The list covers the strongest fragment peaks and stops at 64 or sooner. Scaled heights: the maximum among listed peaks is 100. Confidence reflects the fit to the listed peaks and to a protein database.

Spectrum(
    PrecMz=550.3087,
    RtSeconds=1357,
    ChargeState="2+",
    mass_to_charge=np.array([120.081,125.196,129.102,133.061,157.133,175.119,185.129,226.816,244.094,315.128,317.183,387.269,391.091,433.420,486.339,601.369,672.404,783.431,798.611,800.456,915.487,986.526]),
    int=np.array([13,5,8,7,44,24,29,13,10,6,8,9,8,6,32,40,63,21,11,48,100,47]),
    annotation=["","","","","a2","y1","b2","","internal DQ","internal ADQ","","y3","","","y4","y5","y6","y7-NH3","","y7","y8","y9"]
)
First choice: LADQADVLVR, probability 0.99
Formula: C47H82N14O16
Calculated mass: 1098.6033 Da
Precursor mass error: -0.4 ppm
Bond coverage: 8 of 9
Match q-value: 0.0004
Precursor neutral mass: 1098.603 Da
Residues whose order the peaks leave open: L8-V9

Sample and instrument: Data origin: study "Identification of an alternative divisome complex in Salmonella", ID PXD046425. The biological source of the sample is Salmonella enterica subsp. enterica serovar Typhimurium str. SL1344. The sample: strain: SL1344; material: membrane protein pull-down; genotype: deletion of PBP3SAL; medium: LB pH 4.6; time: mid-exponential phase; extract: NP-40 solubilised membrane proteins. Peptides were produced with trypsin as the protease. Analysis was carried out on Orbitrap Exploris 240.